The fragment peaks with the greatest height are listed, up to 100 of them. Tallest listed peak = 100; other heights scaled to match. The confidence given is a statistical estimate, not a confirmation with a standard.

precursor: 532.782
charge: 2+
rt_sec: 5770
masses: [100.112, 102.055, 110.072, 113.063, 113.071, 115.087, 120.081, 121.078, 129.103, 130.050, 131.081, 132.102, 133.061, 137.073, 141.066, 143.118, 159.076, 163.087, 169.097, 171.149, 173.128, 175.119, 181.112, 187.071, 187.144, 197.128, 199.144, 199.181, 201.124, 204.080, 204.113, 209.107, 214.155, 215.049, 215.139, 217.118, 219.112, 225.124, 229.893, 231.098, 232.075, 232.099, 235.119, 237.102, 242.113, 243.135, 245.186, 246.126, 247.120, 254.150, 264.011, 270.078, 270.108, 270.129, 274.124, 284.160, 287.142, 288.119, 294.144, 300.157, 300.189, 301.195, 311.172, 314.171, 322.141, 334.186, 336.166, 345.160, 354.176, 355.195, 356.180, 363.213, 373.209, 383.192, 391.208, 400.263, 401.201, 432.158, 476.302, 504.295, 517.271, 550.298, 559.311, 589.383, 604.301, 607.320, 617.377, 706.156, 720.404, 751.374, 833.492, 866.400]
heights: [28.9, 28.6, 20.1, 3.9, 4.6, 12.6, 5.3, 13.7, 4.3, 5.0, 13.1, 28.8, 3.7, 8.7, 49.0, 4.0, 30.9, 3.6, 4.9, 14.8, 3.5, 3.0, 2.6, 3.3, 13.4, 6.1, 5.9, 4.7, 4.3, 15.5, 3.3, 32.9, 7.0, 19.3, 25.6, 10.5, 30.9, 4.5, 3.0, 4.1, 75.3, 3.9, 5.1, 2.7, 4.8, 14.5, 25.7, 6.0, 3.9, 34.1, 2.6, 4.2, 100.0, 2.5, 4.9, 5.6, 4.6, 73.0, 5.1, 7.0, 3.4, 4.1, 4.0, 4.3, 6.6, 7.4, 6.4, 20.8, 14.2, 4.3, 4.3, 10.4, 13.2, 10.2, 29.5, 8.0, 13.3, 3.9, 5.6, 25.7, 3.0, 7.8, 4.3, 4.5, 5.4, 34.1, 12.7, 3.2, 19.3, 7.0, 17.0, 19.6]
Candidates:
1. AC[Carbamidomethyl]LIGPVHPT, 99%
Chemical formula: C47H77N13O13S
Intensity explained: 28%
Backbone bonds with an ion: 6 of 9
From protein: MPBQ/MBSQ family SAM-binding methyltransferase profile domain-containing protein (LOC112281506, A0A2K1KNK6)
Location: 239-248
Precursor neutral mass: 1063.549 Da
Peptide ends: one end was not made by the enzyme
Residues whose order the peaks leave open: A1-C2, P6-V7, P9-T10
Ions assigned: y1-H2O 102.06; Imm-H 110.07; a2 204.08; y2 217.12; b2 232.08; internal-GPV 254.15; internal-PVH 334.19; y3-H2O 336.17; b3 345.16; y3 354.18; internal-GPVH 391.21; y5 550.30; y6 607.32; y7 720.40; y8 833.49

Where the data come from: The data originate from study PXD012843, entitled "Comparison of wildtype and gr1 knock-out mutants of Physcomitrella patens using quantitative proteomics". The sample was prepared from Physcomitrium patens. Sample details: material: protonema; treatment: high light; time: 1 h; mixed genotypes: wild type background (plastid roGFP2 sensor line) and gr1 knockout. Digestion was done with trypsin. The spectra come from Q Exactive, and fragmentation was by HCD.